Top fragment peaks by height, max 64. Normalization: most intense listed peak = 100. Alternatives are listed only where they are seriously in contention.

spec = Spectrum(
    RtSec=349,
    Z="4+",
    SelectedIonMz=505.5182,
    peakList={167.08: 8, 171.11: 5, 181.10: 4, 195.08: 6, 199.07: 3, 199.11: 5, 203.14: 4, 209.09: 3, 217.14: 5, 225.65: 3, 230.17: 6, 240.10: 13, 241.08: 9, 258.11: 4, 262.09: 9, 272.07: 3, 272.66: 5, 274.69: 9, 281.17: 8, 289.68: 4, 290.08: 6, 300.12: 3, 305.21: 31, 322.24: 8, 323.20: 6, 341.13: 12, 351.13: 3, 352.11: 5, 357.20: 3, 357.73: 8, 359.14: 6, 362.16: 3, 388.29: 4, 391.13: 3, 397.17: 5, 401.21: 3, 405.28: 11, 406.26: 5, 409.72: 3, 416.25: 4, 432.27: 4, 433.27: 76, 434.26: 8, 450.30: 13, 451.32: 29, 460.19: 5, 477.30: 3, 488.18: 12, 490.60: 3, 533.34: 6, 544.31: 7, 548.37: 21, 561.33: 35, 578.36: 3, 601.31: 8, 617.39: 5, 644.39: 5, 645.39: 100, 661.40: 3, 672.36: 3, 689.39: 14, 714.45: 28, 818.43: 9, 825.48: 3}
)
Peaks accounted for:
y1+ +K(+304.21) 451.32
y2+ +P 548.37
y2++ 274.69
y3+ +S(-18.01) 617.39
y4+ +P 714.45
y4++ 357.73
y8++ 601.31
b1+ +(+304.21)-Q 433.27
b2+ +Q 561.33
b3+ +Q 689.39
b4+ +E 818.43
y5-H2O+ 825.48
b2-NH3+ 544.31
b3-NH3+ 672.36
a1+ 405.28
a2+ 533.34
a3+ 661.40
int. PS(-18.01) 167.08
int. PT-CO 171.11
int. PT-H2O 181.10
int. PT 199.11
int. QE-H2O 240.10
int. QE 258.11
int. TC(+57.02) 262.09
int. C(+57.02)E-H2O 272.07
int. C(+57.02)E 290.08
int. PTC(+57.02)-H2O 341.13
int. PTC(+57.02) 359.14
int. TC(+57.02)E 391.13
int. EPTC(+57.02) 488.18
tag ion 305.21
Peptide call: (+304.21)-QQQEPTC(+57.02)EPS(-18.01)PK(+304.21) - 90%
Modifications: a TMTpro tag on the N-terminus, carbamidomethylation on C7, dehydration on S10 and a TMTpro tag on K12; Monoisotopic mass: 2018.0388 Da; Precursor error: +2.4 ppm; Intensity explained: 61%; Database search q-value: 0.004; Taxon: Mus musculus

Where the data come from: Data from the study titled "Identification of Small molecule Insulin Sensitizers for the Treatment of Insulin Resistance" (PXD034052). The specimen is from Mus musculus. Experimental condition: multiplex: pooled TMTpro-16plex channels of mixed experimental conditions. Proteolysis was carried out with trypsin. Mass spectrometer: Orbitrap Eclipse. Fragmentation method: HCD.